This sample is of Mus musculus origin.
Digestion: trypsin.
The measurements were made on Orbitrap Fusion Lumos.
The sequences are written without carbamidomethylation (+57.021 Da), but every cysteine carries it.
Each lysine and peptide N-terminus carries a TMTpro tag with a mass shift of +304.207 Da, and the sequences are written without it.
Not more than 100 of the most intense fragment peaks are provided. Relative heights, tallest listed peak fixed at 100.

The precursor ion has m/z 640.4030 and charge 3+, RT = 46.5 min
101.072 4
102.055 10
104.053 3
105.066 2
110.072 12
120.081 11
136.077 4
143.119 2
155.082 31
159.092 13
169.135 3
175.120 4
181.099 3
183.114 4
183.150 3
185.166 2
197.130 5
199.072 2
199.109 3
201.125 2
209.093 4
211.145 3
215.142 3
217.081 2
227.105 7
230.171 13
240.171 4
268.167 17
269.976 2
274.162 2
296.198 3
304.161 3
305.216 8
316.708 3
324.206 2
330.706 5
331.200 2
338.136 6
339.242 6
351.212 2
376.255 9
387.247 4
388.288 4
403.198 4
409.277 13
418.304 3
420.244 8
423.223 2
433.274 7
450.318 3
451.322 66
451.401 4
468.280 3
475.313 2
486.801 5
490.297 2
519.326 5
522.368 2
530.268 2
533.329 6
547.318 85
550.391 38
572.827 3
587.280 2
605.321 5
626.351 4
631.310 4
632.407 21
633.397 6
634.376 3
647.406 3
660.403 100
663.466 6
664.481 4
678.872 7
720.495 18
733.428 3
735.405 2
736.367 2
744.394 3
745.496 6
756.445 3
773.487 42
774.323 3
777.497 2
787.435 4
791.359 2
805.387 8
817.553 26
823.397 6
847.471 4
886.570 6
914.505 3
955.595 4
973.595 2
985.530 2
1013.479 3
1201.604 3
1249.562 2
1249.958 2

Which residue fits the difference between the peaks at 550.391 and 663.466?
Difference 113.075, in line with leucine or isoleucine (L/I) (residue mass 113.084).

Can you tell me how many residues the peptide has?
13 amino acid residues.

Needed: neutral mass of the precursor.
With 1.00728 as the proton mass, (m/z − 1.00728) × 3 = 1918.187 Da.

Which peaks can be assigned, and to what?
imm. E = 102.055 | internal PG = 155.082 | internal LS-H2O = 183.114 | internal SE-H2O = 199.072 | internal EP-CO = 199.109 | internal LS = 201.125 | internal EP-H2O = 209.093 | internal SE = 217.081 | internal EP = 227.105 | internal PGL = 268.167 | cleaved tag = 305.216 | b1+ = 376.255 | y5++ = 409.277 | b2+ = 433.274 | y1+ = 451.322 | a3+ = 519.326 | b3+ = 547.318 | y2+ = 550.391 | a4+ = 632.407 | b4+ = 660.403 | y3+ = 663.466 | y4+ = 720.495 | a5+ = 745.496 | b5+ = 773.487 | y5+ = 817.553 | b6+ = 886.570 | b7-H2O+ = 955.595 | b7+ = 973.595

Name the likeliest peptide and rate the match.
AGNILLSEPGLVK (confidence 0.99)